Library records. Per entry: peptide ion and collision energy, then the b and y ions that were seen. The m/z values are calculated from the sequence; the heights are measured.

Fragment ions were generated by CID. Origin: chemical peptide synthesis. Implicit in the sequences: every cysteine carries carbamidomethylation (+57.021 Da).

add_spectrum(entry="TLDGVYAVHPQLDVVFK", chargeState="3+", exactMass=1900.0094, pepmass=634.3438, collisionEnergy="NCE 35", peakList={197.128: (0.05, "y3^2"), 215.139: (5.86, "b2"), 294.181: (0.22, "y2"), 304.176: (0.61, "y5^2"), 330.166: (2.99, "b3"), 387.187: (1.13, "b4"), 393.250: (0.23, "y3"), 424.747: (0.18, "y7^2"), 473.274: (0.82, "y8^2"), 486.256: (3.66, "b5"), 492.318: (0.47, "y4"), 541.803: (1.82, "y9^2"), 591.301: (2.72, "b11^2"), 591.338: (2.72, "y10^2"), 607.345: (0.85, "y5"), 626.856: (2.91, "y11^2"), 647.843: (0.24, "b12^2"), 649.319: (0.77, "b6"), 708.388: (35.06, "y12^2"), 720.356: (0.92, "b7"), 720.429: (0.92, "y6"), 754.891: (0.39, "b14^2"), 757.922: (3.56, "y13^2"), 786.433: (14.36, "y14^2"), 804.425: (0.27, "b15^2"), 819.425: (0.44, "b8"), 843.946: (100.00, "y15^2"), 848.488: (0.07, "y7"), 877.959: (0.36, "b16^2"), 900.488: (0.50, "y16^2"), 945.540: (0.27, "y8"), 956.484: (0.24, "b9"), 1053.536: (0.02, "b10"), 1082.599: (0.29, "y9"), 1181.595: (0.07, "b11"), 1181.668: (0.07, "y10")})

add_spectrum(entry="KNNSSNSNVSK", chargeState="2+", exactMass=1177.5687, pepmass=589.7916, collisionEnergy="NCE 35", peakList={234.145: (35.38, "y2"), 243.145: (15.91, "b2"), 324.669: (3.49, "y6^2"), 333.213: (11.66, "y3"), 368.185: (1.82, "y7^2"), 423.689: (2.72, "b8^2"), 444.220: (4.51, "b4"), 447.256: (5.69, "y4"), 468.723: (5.45, "y9^2"), 473.223: (6.08, "b9^2"), 525.744: (2.48, "y10^2"), 531.252: (3.29, "b5"), 534.288: (10.36, "y5"), 648.331: (9.54, "y6"), 735.363: (18.62, "y7"), 822.395: (10.63, "y8"), 846.370: (14.97, "b8"), 936.438: (18.68, "y9"), 945.438: (36.77, "b9"), 1032.470: (9.86, "b10"), 1050.481: (100.00, "y10")})

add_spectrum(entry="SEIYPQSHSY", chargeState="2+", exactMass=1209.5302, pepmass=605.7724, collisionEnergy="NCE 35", peakList={182.081: (0.50, "y1"), 217.082: (21.24, "b2"), 269.113: (0.83, "y2"), 311.135: (0.04, "y5^2"), 330.166: (35.21, "b3"), 359.661: (2.85, "y6^2"), 406.172: (1.87, "y3"), 441.193: (3.26, "y7^2"), 471.719: (0.35, "b8^2"), 493.204: (38.26, "y4"), 493.229: (38.26, "b4"), 497.735: (18.87, "y8^2"), 515.235: (3.04, "b9^2"), 562.256: (1.23, "y9^2"), 590.282: (1.75, "b5"), 621.263: (1.12, "y5"), 718.315: (100.00, "y6"), 718.341: (100.00, "b6"), 805.373: (1.16, "b7"), 881.379: (64.16, "y7"), 942.432: (1.14, "b8"), 994.463: (24.05, "y8"), 1029.464: (1.72, "b9"), 1123.505: (0.11, "y9")})

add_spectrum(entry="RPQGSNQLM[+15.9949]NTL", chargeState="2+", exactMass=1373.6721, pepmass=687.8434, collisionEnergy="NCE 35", peakList={233.150: (1.10, "y2"), 254.161: (6.05, "b2"), 347.193: (2.48, "y3"), 382.220: (3.28, "b3"), 439.241: (1.06, "b4"), 441.233: (1.34, "b8^2"), 494.228: (5.15, "y4"), 514.751: (5.95, "b9^2"), 526.273: (3.00, "b5"), 571.772: (22.16, "b10^2"), 607.312: (4.30, "y5"), 622.296: (100.00, "b11^2"), 640.316: (4.09, "b6"), 735.371: (0.84, "y6"), 768.375: (9.11, "b7"), 849.413: (1.04, "y7"), 881.459: (21.90, "b8"), 936.445: (0.33, "y8"), 993.467: (2.75, "y9"), 1028.494: (21.13, "b9"), 1121.526: (4.07, "y10"), 1142.537: (3.76, "b10"), 1218.578: (0.12, "y11"), 1243.585: (0.27, "b11")})